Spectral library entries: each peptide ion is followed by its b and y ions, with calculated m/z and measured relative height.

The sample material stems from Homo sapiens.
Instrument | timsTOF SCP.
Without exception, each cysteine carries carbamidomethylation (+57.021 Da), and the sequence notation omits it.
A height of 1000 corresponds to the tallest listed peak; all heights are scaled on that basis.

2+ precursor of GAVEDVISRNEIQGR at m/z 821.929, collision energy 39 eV
	927.4894 598 [b9]
	716.3686 1000 [y6]
	684.3563 866 [b7]
	602.3256 784 [y5]
	473.2831 567 [y4]
	357.1768 979 [b4]

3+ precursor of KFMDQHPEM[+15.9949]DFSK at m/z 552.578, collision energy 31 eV
	1006.4299 475 [y8]
	869.3710 722 [y7]
	787.3556 438 [b6]
	772.3182 766 [y6]
	764.3158 1000 [y12 2+]
	755.3105 352 [b12 2+]
	711.7945 944 [b11 2+]
	690.7816 667 [y11 2+]
	650.2966 741 [b5]
	643.2756 469 [y5]
	638.2603 802 [b10 2+]
	625.2614 920 [y10 2+]
	580.7468 525 [b9 2+]
	567.7479 864 [y9 2+]
	522.2381 512 [b4]
	507.2291 210 [b8 2+]
	503.7186 438 [y8 2+]
	496.2402 667 [y4]
	435.1891 734 [y7 2+]
	407.2112 858 [b3]
	386.6627 876 [y6 2+]
	381.2133 574 [y3]
	276.1707 729 [b2]
	234.1448 883 [y2]

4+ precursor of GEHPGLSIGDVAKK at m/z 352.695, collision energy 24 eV
	678.3206 661 [b7]
	617.3617 963 [y6]
	591.2885 816 [b6]
	478.2045 927 [b5]
	445.3133 1000 [y4]
	324.1302 798 [b3]

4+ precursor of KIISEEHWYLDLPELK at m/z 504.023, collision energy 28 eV
	837.4465 496 [b7]
	599.3763 436 [y5]
	593.7982 797 [b9 2+]
	571.3450 353 [b5]
	512.2665 1000 [b8 2+]
	486.2922 774 [y4]
	260.1969 834 [y2]

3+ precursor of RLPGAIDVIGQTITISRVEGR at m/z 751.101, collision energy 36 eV
	1131.6481 263 [y10]
	1120.6473 466 [b11]
	1010.5811 378 [b19 2+]
	992.5887 358 [b10]
	991.5551 487 [y19 2+]
	946.0598 500 [b18 2+]
	935.5673 236 [b9]
	914.5180 378 [y17 2+]
	822.4832 446 [b8]
	822.4574 284 [y15 2+]
	816.4686 514 [y7]
	764.9439 885 [y14 2+]
	723.4148 1000 [b7]
	718.4170 615 [b14 2+]
	616.3525 236 [y5]
	611.3511 709 [b12 2+]
	608.3879 439 [b6]
	515.8038 487 [y9 2+]
	495.3038 622 [b5]
	411.7452 683 [b8 2+]
	232.1404 446 [y2]

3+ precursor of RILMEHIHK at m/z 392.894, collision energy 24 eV
	893.5026 819 [b7]
	780.4185 988 [b6]
	663.3573 590 [y5]
	643.3596 1000 [b5]
	534.3147 385 [y4]
	514.3170 795 [b4]
	397.2558 687 [y3]
	383.2765 964 [b3]
	284.1717 422 [y2]

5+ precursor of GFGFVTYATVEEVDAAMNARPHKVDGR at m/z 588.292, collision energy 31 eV
	1301.6049 36 [b12]
	1083.5397 181 [y20 2+]
	1048.0211 115 [y19 2+]
	997.4973 242 [y18 2+]
	947.9631 554 [y17 2+]
	944.4512 196 [b9]
	883.4418 373 [y16 2+]
	843.4036 77 [b8]
	818.9205 470 [y15 2+]
	808.4424 300 [y7]
	772.3665 129 [b7]
	769.3862 1000 [y14 2+]
	711.8728 750 [y13 2+]
	676.3542 345 [y12 2+]
	640.8356 740 [y11 2+]
	609.3031 147 [b6]
	575.3154 556 [y10 2+]
	574.3307 403 [y5]
	518.2939 200 [y9 2+]
	508.2554 56 [b5]
	482.7754 222 [y8 2+]
	446.2358 145 [y4]
	409.1870 270 [b4]
	404.7249 173 [y7 2+]
	347.1674 145 [y3]
	262.1186 105 [b3]
	232.1404 226 [y2]